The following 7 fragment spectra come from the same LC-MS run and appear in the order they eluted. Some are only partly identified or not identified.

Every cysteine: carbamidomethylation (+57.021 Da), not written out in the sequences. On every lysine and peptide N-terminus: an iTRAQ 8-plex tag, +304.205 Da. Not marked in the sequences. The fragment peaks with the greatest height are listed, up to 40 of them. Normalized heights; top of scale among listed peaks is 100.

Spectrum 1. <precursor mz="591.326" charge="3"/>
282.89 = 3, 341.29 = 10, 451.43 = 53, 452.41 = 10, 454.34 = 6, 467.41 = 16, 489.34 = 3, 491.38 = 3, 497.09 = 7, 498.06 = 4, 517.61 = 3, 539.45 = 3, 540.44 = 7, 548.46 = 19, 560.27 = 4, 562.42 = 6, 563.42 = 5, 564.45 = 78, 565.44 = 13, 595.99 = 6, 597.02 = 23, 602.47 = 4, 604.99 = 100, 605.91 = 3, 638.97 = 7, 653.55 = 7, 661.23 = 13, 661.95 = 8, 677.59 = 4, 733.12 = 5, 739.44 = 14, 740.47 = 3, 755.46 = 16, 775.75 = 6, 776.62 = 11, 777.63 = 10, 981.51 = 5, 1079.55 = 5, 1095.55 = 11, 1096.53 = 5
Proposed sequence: M[+31.9898]ATDPENIIK
Confidence: probable
Other possibilities: n/a
What each peak is:
- b8^2, 604.99
- y2, 564.45
- y1, 451.43
- b7^2, 548.46
- b4, 755.46
- b9^2, 661.23
- y2 13C, 565.44
- b7, 1095.55
- y1 13C, 452.41
- b8-H2O^2, 595.99
- b7 13C, 1096.53
- b6, 981.51
- y3, 677.59
- b6^2, 491.38
- y2^2, 282.89

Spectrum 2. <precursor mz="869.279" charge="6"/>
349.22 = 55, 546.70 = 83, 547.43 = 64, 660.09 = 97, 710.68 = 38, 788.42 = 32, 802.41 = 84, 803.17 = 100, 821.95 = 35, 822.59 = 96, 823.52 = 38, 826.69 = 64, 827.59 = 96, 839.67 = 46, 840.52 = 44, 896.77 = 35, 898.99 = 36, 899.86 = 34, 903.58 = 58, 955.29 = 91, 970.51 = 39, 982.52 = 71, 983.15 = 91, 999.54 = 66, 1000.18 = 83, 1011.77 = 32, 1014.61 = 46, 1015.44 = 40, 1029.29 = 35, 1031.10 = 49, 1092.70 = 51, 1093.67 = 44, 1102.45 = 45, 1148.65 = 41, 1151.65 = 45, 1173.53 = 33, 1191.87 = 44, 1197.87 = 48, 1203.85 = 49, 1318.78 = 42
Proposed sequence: M[+15.9949]DAALLLSLLEANCSLALAEELLLDGWGEPPDPEGRQEAREVAAR selected as M+1
Confidence: outside chance
Other possibilities: TKPLIPEMCFTTTGCSTDINLSTPYLEEDGTSMLVSCK selected as M+1 (outside chance)
Another sequence also explains some of the peaks.
What each peak is (best match):
- b5, 822.59
- b5 13C, 823.52

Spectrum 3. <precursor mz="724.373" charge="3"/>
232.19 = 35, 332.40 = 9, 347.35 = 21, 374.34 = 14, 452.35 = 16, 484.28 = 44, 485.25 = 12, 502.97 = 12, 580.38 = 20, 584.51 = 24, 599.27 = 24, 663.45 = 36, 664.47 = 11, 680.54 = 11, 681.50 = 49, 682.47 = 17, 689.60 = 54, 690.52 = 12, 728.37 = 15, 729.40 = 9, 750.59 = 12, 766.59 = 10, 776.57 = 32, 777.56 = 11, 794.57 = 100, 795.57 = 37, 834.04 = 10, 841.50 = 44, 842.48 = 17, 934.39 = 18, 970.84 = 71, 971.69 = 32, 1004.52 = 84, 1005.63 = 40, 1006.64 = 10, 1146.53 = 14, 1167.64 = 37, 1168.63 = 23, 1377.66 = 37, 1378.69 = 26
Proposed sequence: FQTIPLYYIEDHN[+0.9840]GR
Confidence: secure
Other possibilities: n/a
What each peak is:
- b4, 794.57
- y8, 1004.52
- b13^2, 970.84
- y11^2, 689.60
- b3, 681.50
- y7, 841.50
- y4, 484.28
- y8 13C, 1005.63
- b4 13C, 795.57
- y11, 1377.66
- y9 or b7, 1167.64
- b3-H2O, 663.45
- y2, 232.19
- b4-H2O, 776.57
- y11 13C, 1378.69
- y5, 599.27
- y9^2 or b7^2, 584.51
- y3, 347.35
- b2, 580.38
- b3 13C, 682.47
- y7 13C, 842.48
- b1, 452.35
- y6, 728.37
- y8^2, 502.97
- y4 13C, 485.25
- b4-H2O 13C, 777.56
- y11-H2O^2, 680.54
- a4, 766.59
- y6 13C, 729.40

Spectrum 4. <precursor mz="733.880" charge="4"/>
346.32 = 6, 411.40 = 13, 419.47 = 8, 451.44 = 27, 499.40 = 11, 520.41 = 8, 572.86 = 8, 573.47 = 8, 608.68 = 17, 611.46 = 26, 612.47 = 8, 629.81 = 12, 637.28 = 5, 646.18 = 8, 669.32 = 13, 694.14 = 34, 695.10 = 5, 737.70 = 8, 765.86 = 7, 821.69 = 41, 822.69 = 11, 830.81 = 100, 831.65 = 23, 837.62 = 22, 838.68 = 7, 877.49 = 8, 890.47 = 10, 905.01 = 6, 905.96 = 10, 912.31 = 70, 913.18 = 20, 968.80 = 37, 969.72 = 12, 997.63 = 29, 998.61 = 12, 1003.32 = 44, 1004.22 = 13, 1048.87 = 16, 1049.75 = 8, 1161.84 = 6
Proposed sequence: IHVDLFDLESGEYLCP[+15.9949]LCK
Confidence: favoured
Other possibilities: n/a
What each peak is:
- b12^2, 830.81
- b13^2, 912.31
- b12-H2O^2, 821.69
- b14^2, 968.80
- b9^2, 694.14
- y5, 997.63
- y1, 451.44
- y2, 611.46
- y4, 837.62
- b15^2, 1048.87
- y5 13C, 998.61
- b8^2, 629.81
- y5^2, 499.40
- y4^2, 419.47
- b7^2, 572.86
- y2 13C, 612.47
- b10^2, 737.70
- b17^2, 1161.84
- y7^2, 637.28

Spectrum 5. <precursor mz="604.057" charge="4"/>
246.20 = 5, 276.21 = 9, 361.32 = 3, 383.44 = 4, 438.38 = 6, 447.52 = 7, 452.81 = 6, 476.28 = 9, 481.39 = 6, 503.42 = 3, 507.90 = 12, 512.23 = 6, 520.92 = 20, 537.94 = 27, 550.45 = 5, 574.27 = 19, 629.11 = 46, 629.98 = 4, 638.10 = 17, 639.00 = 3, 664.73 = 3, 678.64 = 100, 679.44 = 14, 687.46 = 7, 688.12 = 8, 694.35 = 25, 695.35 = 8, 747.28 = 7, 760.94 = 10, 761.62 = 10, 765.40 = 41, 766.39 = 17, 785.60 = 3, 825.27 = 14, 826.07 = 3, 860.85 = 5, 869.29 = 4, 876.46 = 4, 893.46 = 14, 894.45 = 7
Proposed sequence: FSDHVALLSVFQAW[+31.9898]DDAR
Confidence: probable
Other possibilities: n/a
What each peak is:
- b10-H2O^2, 678.64
- b9-H2O^2, 629.11
- y6, 765.40
- b7^2, 537.94
- y5, 694.35
- y8^2, 520.92
- b9^2, 638.10
- y6 13C, 766.39
- y7, 893.46
- b12^2, 825.27
- b11^2, 760.94
- y4, 476.28
- y5 13C, 695.35
- y7 13C, 894.45
- b10^2, 687.46
- y6-H2O, 747.28
- b6^2, 481.39
- y2, 246.20
- b13^2, 860.85
- y7-NH3, 876.46
- y6^2, 383.44
- y3, 361.32

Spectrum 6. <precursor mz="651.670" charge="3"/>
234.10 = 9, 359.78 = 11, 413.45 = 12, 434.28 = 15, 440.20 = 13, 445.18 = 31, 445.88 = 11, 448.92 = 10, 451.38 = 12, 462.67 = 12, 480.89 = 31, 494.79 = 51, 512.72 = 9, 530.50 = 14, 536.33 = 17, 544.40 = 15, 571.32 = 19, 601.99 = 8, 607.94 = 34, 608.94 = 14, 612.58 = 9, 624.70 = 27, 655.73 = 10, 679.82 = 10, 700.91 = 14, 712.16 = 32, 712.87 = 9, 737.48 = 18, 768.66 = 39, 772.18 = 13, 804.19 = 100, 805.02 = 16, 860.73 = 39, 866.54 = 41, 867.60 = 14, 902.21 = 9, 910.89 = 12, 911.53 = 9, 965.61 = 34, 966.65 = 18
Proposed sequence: unknown

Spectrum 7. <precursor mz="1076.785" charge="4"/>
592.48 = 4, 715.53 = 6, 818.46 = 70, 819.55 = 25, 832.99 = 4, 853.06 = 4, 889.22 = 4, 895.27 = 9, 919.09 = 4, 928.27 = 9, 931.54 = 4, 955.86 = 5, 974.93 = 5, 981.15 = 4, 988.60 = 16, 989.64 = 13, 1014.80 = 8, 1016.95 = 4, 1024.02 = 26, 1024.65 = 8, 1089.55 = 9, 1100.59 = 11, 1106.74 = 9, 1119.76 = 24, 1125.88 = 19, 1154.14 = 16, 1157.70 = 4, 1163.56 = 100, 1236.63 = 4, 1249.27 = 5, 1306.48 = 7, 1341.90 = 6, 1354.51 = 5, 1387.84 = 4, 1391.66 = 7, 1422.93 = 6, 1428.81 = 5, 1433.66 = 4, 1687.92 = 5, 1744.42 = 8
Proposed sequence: ERPEISLPSDFEHTIHVGFDAVTGEFTGIPEQW[+31.9898]AR
Confidence: outside chance
Other possibilities: n/a
What each peak is:
- y6, 818.46
- y6 13C, 819.55
- y8, 988.60
- y8 13C, 989.64
- b22^3, 928.27
- y9, 1089.55
- b21^3, 895.27
- b22^2, 1391.66
- b20^2, 1306.48
- y12, 1422.93
- b21^2, 1341.90
- b10, 1428.81
- y7, 931.54
- y10, 1236.63
- b19^3, 832.99
- y4, 592.48
- b12^2, 853.06

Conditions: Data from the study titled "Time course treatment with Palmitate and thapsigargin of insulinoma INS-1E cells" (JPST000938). Species sampled: Rattus rattus. Sample details: material: INS-1E insulinoma cells; strain: INS-1E. Enzymatic digestion was performed using trypsin. Mass spectrometer: LTQ Orbitrap Velos. Fragmentation method: CID. Fragment m/z values are accurate only to about 0.5.